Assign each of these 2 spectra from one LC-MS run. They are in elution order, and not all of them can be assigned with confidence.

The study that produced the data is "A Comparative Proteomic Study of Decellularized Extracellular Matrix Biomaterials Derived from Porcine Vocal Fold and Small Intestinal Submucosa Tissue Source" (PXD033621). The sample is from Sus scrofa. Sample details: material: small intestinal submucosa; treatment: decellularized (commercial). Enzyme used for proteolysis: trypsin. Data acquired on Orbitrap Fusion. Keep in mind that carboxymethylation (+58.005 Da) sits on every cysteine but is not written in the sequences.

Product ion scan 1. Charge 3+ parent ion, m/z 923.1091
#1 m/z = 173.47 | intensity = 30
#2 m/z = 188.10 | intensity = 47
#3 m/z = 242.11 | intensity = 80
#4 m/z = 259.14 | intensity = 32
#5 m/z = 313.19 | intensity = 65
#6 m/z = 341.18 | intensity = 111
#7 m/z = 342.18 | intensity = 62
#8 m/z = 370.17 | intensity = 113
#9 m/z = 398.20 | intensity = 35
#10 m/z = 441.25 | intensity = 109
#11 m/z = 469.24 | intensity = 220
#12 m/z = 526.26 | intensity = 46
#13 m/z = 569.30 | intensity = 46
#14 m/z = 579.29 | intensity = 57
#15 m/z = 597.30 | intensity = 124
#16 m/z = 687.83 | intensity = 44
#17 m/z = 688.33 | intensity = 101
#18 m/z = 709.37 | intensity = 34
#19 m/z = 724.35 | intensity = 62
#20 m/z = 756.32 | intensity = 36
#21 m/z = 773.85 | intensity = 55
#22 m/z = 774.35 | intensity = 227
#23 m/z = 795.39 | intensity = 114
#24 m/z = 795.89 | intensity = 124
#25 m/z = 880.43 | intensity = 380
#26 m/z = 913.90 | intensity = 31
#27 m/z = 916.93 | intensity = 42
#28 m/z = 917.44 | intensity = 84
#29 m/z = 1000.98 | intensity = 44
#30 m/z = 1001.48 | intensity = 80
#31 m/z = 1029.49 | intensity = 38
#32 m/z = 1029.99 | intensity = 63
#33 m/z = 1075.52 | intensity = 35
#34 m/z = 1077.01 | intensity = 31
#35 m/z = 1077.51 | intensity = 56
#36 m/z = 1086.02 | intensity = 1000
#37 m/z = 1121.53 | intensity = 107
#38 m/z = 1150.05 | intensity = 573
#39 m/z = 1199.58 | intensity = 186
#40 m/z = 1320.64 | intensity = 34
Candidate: no peptide assigned

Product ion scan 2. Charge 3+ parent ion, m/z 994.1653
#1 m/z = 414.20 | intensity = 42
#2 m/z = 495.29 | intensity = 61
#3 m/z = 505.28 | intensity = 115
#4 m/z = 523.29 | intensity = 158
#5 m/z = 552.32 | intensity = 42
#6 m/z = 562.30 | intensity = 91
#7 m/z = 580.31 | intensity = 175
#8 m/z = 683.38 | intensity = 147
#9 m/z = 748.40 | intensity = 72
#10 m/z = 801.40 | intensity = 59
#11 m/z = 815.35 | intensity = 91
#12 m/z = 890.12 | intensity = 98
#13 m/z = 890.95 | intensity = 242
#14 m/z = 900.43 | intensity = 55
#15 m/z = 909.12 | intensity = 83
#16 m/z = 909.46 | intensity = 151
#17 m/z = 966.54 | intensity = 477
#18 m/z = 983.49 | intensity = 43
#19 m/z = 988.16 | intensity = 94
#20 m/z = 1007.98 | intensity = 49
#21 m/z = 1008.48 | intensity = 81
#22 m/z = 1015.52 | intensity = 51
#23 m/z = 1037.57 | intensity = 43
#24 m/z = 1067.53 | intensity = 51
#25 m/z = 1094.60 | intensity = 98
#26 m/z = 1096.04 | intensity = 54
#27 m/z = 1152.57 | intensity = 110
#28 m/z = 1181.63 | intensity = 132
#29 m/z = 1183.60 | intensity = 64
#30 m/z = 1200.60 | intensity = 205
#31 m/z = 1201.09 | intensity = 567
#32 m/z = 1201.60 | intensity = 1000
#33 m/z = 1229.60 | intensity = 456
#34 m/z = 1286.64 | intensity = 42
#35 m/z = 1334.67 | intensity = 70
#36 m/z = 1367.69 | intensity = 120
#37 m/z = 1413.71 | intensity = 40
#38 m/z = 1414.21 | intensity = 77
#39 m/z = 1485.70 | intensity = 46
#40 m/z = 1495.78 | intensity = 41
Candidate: GPTGPIGPP(ox)GPAGQP(ox)GDKGESGAP(ox)GLP(ox)GIAGPR
Conf.: likely, 70%
Lower-ranked matches: none of these, unlikely, 30%
Marked peaks:
414.20,P(ox)GDK internal
495.29,a(6)+
505.28,b(6)-H2O+
523.29,b(6)+
552.32,a(7)+
562.30,b(7)-H2O+
580.31,b(7)+
683.38,y(7)+
748.40,y(16)++
890.95,y(19)++
900.43,b(20)++
909.12,y(30)+++
909.46,y(30)+++ M+1
966.54,y(10)+
983.49,y(21)++
988.16,parent-H2O+++
1007.98,b(23)++
1008.48,b(23)++ M+1
1015.52,b(12)+
1037.57,y(11)+
1067.53,y(23)++
1094.60,y(12)+
1096.04,y(24)++
1152.57,y(25)++
1181.63,y(13)+
1200.60,b(14)+
1201.09,y(26)++
1201.60,y(26)++ M+1
1229.60,y(27)++
1334.67,y(29)++
1367.69,y(15)+
1413.71,y(31)++
1414.21,y(31)++ M+1
1485.70,b(17)+
1495.78,y(16)+